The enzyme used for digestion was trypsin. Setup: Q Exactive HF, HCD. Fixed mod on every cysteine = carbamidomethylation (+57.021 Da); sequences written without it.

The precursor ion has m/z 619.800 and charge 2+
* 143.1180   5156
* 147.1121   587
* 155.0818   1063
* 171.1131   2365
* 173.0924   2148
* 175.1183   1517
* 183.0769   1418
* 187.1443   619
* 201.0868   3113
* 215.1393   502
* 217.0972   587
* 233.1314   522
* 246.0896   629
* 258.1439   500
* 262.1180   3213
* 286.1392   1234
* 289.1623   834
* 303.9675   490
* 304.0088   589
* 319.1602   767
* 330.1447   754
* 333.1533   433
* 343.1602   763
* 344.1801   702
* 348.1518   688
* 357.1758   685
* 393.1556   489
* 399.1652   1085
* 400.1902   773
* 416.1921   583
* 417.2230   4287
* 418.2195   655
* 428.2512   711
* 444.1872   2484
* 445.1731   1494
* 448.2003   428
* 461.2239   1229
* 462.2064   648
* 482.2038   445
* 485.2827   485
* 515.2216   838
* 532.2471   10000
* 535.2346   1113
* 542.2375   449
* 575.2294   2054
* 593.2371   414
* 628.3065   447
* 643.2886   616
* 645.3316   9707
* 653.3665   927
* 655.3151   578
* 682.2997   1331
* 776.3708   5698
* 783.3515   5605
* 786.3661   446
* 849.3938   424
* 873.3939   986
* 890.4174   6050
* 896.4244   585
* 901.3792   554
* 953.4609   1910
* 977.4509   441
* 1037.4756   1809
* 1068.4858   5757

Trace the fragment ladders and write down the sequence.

A precursor at m/z 619.800 with charge 2+ means a neutral mass of 1237.585 Da.

y series, C-terminal residue first, counted from water plus a proton (19.018):
y1 147.1121: +128.0943 = K
y3 319.1602: +172.0481 = perhaps D + G (order unknown)
y4 448.2003: +129.0401 = E
y5 535.2346: +87.0343 = S
y6 682.2997: +147.0651 = F
y7 783.3515: +101.0518 = T
y8 896.4244: +113.0729 = L/I
y9 953.4609: +57.0365 = G
y10 1068.4858: +115.0249 = D
Step from the last y ion to MH+: 170.11 = perhaps A + V, or G + L/I (order unknown)

The b ladder begins at 1.007 (a proton) and is read from the N-terminus:
b2 171.1131: +170.1058 = perhaps A + V, or G + L/I (order unknown)
b3 286.1392: +115.0261 = D
b4 343.1602: +57.0210 = G
b 977.4509: +634.2907 = residues not identified by this step
Beyond the last b ion, up to the whole peptide (MH+, less water): 243.13 = perhaps D + K, or R + S (order unknown)

b 977.4509 plus y 319.1602 differs from the neutral mass plus two protons by 57.01 = G
b 977.4509 plus y 147.1121 differs from the neutral mass plus two protons by 115.04 = D

Result: [gap 170.1058]DGLTFSEGDK, incomplete where a mass is shown. I and L are not distinguished.

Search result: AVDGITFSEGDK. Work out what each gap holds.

Gap 170.1058 -> AV (170.106)
Peptide mass: 1237.583 Da (calculated).

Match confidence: 99%
Peak assignments: 143.1180 = a2 | 147.1121 = y1 | 171.1131 = b2 | 258.1439 = a3 | 286.1392 = b3 | 319.1602 = y3 | 343.1602 = b4 | 448.2003 = y4 | 535.2346 = y5 | 682.2997 = y6 | 783.3515 = y7 | 896.4244 = y8 | 953.4609 = y9 | 977.4509 = b10 | 1068.4858 = y10